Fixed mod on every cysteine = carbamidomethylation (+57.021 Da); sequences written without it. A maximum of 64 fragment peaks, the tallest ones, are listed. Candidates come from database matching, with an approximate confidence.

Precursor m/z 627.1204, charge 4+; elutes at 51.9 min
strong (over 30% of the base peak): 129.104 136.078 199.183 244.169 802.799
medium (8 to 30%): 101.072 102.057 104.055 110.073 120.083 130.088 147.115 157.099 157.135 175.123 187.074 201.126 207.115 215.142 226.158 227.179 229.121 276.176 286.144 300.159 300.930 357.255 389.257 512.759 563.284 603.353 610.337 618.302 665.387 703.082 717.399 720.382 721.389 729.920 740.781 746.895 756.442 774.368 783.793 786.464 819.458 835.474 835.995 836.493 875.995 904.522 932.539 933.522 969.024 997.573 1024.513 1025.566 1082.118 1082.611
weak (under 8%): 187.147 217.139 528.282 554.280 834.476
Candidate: VGELLSVHVIPRPHTDVDAILPK - high
Precursor error: +16.3 ppm; Share of listed intensity explained: 59%; Protein match: BMC domain-containing protein (eutM, A0A1D2LKC2); Location: 67-89; Protein's organism: Brochothrix thermosphacta; Observed mass: 2504.452 Da
Assignments:
mz,ion
102.057,immonium E
110.073,immonium H
129.104,a2
130.088,y1-17
147.115,y1
157.099,b2
187.074,GE internal
199.183,LL-28 internal
201.126,LS internal
226.158,y2-18
227.179,LL internal
244.169,y2
286.144,b3
300.159,GEL internal
357.255,y3
603.353,y16^3+
665.387,y18^3+
703.082,y19^3+
729.920,y13^2+
740.781,y20^3+
783.793,y21^3+
786.464,y14^2+
802.799,y22^3+
835.474,b8
835.995,y15^2+
836.493,y15^2+ isotope
875.995,b16^2+
904.522,y16^2+
997.573,y18^2+

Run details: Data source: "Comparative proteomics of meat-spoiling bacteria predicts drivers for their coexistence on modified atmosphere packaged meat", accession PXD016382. Protein digestion was performed with trypsin. Acquired on Q Exactive HF-X with HCD.